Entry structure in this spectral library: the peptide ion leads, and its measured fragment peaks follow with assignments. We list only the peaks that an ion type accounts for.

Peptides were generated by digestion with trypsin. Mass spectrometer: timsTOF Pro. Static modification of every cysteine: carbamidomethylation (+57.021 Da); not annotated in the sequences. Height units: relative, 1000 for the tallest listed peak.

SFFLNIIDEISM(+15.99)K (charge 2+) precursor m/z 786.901
1338.69 <183> = y11
1191.62 <284> = y10
1078.54 <402> = y9
1014.54 <314> = y9-CH4SO
964.50 <235> = y8
851.42 <1000> = y7
818.45 <50> = b7-NH3
738.33 <510> = y6
722.39 <206> = b6
705.35 <134> = b6-NH3
704.38 <76> = b6-H2O
674.33 <121> = y6-CH4SO
661.33 <69> = y11-NH3++
623.31 <214> = y5
609.30 <149> = b5
606.28 <39> = y5-NH3
605.29 <59> = y5-H2O
596.32 <44> = y10++
592.27 <120> = b5-NH3
559.30 <50> = y5-CH4SO
494.26 <161> = y4
456.24 <62> = int. NIID
358.16 <41> = int. IDE
341.22 <67> = int. LNI
317.18 <41> = y3-CH4SO
295.14 <43> = int. FF
235.11 <132> = b2
207.11 <44> = a2
Probability: 99%